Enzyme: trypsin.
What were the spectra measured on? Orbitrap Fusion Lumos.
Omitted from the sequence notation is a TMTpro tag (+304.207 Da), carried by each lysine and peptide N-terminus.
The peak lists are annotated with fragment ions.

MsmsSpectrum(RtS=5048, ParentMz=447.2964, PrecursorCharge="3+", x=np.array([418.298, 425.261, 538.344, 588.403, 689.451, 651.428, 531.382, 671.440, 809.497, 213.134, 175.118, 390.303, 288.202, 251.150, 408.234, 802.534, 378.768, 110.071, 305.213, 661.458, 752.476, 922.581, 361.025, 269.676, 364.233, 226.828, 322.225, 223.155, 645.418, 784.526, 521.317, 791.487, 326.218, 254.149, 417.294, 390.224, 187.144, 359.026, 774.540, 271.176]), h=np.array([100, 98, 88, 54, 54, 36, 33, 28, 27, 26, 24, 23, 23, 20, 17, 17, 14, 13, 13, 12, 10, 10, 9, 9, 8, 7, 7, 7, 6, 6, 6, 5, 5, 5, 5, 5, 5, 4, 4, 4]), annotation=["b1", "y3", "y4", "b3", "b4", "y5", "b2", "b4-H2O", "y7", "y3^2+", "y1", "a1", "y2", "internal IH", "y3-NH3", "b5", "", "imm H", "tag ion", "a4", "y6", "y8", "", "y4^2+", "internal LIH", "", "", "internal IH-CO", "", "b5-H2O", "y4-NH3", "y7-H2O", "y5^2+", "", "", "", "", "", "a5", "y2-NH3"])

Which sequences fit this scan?
LLGTLIHLR
Confidence: 99%
Competing matches: none in contention

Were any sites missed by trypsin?
None were missed.

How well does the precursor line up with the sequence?
Calculation gives m/z 447.2963, hence an error of +0.1 ppm.

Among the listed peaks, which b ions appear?
b1, b2, b3, b4 and b5.

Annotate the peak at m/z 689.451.
The peak at m/z 689.451 is b4: the first 4 residues (LLGT), charge 1+.